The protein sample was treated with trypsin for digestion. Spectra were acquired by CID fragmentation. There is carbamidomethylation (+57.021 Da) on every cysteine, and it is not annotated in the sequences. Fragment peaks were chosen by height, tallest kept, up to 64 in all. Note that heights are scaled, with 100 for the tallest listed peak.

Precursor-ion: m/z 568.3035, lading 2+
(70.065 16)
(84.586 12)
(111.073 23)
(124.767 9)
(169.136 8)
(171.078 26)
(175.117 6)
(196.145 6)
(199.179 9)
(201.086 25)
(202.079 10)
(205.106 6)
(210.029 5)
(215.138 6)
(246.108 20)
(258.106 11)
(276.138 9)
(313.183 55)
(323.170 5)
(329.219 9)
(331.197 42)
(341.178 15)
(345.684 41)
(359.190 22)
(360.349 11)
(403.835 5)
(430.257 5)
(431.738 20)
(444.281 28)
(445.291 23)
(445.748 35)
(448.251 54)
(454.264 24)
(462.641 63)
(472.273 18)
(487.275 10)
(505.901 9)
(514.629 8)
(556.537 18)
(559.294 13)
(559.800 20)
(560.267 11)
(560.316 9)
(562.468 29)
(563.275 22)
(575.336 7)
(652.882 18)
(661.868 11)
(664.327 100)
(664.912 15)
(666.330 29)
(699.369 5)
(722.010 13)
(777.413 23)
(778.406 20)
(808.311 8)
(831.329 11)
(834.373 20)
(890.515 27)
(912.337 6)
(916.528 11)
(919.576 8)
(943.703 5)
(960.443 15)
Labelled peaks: y1 = 175.12; b3 = 246.11; a4 = 331.20; b4-18 = 341.18; b4 = 359.19; a5 = 444.28; y8^2 = 445.75; y4 = 448.25; b5-18 = 454.26; b5 = 472.27; y9-18^2 = 487.28; p-18^2 = 559.29; y5 = 563.28; y6 = 664.33; y7 = 777.41
Proposed peptide: SGTLITDVSSR - confident, 99%
Modifications: none | Elemental formula: C46H82N14O19 | Calculated monoisotopic mass: 1134.5881 Da | Bond coverage: 6 of 10 | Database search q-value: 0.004 | Observed mass: 1134.592 Da | Peptide ends: one end was not made by the enzyme